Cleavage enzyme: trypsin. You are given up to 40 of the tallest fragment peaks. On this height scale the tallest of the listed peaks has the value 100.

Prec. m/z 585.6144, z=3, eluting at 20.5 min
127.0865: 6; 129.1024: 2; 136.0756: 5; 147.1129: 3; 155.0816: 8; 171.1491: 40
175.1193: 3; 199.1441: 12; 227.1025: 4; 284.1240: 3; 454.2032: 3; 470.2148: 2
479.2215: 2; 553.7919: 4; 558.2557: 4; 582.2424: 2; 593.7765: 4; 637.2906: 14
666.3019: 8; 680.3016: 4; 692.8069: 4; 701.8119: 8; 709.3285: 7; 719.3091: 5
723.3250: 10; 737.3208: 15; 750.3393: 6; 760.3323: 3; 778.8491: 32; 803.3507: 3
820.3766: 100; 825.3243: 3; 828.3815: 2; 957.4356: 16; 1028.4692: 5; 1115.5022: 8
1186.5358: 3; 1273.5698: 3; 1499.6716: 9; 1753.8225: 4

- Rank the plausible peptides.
  VVGPESASAHPGPAC(+57.02)YR, 99%

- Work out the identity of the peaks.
  y1: 175.1193
y5: 666.3019
y6: 723.3250
y7: 820.3766
y8: 957.4356
y8++: 479.2215
y9: 1028.4692
y10: 1115.5022
y10++: 558.2557
y11: 1186.5358
y11++: 593.7765
y12: 1273.5698
y12++: 637.2906
y13++: 701.8119
y14: 1499.6716
y14++: 750.3393
y15++: 778.8491
y16++: 828.3815
b2: 199.1441
b15++: 709.3285
y7-NH3: 803.3507
y13-H2O++: 692.8069
a2: 171.1491
int. GP-CO: 127.0865
int. GP: 155.0816
int. PE: 227.1025
int. GPE: 284.1240
imm(Y): 136.0756

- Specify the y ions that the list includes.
  y1, y5, y6, y7, y8, y9, y10, y11, y12, y13, y14, y15 and y16.